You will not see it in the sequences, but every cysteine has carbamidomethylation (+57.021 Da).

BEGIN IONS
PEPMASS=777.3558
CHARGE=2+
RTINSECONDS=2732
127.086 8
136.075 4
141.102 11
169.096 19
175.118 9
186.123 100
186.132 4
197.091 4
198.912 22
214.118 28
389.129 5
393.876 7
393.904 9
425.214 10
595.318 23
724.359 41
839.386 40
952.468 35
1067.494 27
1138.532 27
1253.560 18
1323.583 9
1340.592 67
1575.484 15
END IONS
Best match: NVSDADIDEGLYSR
Confidence: firm
Other candidates: none
Modified residues: none
Elemental formula: C64H100N18O27
Matched intensity: 81%
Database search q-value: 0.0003
Protein match: Ubiquitin-like modifier-activating enzyme 1 (UBA1, A3KMV5)
Location: 44-57
Fragment assignments: 175.118 y(1) | 425.214 y(3) | 595.318 y(5) | 724.359 y(6) | 839.386 y(7) | 952.468 y(8) | 1067.494 y(9) | 1138.532 y(10) | 1253.560 y(11) | 1340.592 y(12) | 214.118 b(2) | 197.091 b(2)-17 | 186.123 a(2) | 389.129 internal-SDAD | 136.075 Imm-Y

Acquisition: The sample under study is from Bos taurus. Sample details: strain: TBL20 (BL20 infected with Theileria annulata Hissar); material: extracellular vesicles from culture supernatant; treatment: Theileria annulata infection; time: 12 hours conditioning; medium: RPMI with 20% EV-depleted fetal calf serum; extract: ultracentrifugation EV pellet, tryptic digest. The peptides result from digestion with trypsin. The data come from Q Exactive.